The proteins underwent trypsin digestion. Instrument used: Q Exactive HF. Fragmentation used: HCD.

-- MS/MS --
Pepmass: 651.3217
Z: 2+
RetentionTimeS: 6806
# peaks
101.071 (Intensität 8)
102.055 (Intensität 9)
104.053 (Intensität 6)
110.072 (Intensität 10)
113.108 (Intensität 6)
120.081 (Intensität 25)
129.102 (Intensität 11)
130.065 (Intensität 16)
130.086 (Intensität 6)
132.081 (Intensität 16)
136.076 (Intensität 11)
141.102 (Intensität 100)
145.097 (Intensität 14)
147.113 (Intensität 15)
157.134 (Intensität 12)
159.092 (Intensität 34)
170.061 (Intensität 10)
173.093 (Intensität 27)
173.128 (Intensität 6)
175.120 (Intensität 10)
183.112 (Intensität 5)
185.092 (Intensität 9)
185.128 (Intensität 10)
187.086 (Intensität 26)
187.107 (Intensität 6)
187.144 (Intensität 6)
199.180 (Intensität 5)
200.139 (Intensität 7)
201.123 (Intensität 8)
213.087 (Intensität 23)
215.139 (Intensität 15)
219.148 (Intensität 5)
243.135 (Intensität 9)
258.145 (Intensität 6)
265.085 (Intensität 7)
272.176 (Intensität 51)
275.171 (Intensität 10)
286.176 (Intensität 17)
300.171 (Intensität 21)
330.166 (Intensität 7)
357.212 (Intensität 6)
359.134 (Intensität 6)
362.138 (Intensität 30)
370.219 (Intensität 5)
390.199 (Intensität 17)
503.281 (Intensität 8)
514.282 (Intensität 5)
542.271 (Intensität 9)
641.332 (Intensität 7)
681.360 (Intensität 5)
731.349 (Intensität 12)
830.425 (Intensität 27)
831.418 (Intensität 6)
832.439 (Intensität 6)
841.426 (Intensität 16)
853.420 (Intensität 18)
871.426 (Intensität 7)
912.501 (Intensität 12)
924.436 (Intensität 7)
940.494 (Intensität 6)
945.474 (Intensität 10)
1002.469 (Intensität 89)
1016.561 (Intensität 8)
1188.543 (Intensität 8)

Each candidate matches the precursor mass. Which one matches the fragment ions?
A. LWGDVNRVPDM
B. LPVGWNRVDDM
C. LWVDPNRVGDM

Option: A; peptide: LWGDVNRVPDM.

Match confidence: 99%
Assigned peaks: [(104.053, "immonium M"), (159.092, "immonium W"), (265.085, "y2"), (272.176, "a2"), (300.171, "b2"), (359.134, "internal-WGD"), (362.138, "y3"), (370.219, "internal-VNR"), (731.349, "y6"), (830.425, "y7"), (841.426, "b7"), (912.501, "a8"), (940.494, "b8"), (1002.469, "y9"), (1188.543, "y10")]